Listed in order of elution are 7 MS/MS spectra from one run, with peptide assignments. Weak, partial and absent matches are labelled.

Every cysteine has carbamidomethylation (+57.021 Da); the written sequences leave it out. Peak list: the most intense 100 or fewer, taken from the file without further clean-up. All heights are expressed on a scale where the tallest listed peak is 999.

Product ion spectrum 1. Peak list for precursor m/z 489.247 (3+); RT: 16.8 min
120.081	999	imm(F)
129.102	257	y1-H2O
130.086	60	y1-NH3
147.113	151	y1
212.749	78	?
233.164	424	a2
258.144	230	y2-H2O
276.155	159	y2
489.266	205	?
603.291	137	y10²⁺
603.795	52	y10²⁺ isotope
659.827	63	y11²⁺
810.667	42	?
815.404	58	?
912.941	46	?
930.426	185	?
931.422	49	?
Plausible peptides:
1. FLDTKRENADEK: good, 90%
Cleavages seen: 4 of 11
Neutral mass: 1464.719 Da

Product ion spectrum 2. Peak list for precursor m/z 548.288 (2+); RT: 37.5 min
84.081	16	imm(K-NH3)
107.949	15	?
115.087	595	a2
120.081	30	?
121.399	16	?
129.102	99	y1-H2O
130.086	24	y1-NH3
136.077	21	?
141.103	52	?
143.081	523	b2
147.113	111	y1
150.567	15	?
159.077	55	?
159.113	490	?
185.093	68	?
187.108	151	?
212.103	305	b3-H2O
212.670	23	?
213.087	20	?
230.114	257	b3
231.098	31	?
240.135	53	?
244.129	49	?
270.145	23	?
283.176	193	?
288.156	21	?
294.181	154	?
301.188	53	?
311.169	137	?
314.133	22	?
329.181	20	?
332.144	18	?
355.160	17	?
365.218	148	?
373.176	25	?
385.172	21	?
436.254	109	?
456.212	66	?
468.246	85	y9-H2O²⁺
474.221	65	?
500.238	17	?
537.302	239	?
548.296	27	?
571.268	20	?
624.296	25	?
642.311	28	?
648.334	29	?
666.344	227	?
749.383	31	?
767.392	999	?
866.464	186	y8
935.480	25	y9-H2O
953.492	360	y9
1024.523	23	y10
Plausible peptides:
1. AASPALPDEPK: good, 90%
Cleavages seen: 4 of 10
Neutral mass: 1094.561 Da

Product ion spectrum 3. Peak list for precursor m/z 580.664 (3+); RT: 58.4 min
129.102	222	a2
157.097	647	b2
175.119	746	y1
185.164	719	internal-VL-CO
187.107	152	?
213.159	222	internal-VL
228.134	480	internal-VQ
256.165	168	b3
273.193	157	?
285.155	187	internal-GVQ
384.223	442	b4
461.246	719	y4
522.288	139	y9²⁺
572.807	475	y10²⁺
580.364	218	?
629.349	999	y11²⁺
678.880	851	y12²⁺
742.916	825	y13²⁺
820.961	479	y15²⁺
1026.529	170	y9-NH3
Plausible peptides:
1. VGVQVLTPTRLDSAQR: firm, 99%
Cleavages seen: 9 of 15
Neutral mass: 1738.970 Da

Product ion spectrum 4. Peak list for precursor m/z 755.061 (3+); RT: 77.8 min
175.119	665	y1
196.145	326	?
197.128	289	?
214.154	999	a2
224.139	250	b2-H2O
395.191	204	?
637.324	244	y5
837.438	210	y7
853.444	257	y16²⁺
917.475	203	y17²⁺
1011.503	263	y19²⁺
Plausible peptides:
1. QLSTQVEAARDAGVTVIAYDR: good, 90%
Cleavages seen: 6 of 20
Neutral mass: 2262.161 Da

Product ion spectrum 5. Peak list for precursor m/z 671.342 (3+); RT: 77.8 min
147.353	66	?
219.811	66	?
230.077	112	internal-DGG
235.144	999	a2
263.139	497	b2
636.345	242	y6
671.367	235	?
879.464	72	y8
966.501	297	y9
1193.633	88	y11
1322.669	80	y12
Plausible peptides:
1. VYVDGGVENLSKDGSFLGR: good, 90%
Cleavages seen: 6 of 18
Neutral mass: 2011.004 Da

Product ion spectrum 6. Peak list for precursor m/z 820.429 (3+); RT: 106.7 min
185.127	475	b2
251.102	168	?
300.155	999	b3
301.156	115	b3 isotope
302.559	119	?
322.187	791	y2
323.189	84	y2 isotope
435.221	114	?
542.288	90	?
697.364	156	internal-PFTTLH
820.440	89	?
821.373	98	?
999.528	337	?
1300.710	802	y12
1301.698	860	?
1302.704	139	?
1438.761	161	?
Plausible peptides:
1. IADYPFTTLHPNLGVVQVGDFR: tentative, 60%
Neutral mass: 2458.265 Da

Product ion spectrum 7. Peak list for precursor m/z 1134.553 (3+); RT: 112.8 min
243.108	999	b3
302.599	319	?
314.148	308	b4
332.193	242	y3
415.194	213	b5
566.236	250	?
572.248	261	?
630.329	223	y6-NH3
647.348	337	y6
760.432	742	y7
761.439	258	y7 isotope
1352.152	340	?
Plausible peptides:
1. NAGATWVDEEVVVDEGLVSSRTPDDLPAFNAK: tentative, 60%
Neutral mass: 3400.637 Da

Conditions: The origin of the sample is Microbacterium sp. Sample details: strain: Viu2A. Proteolysis was carried out with trypsin. Analysis was carried out on Q Exactive HF.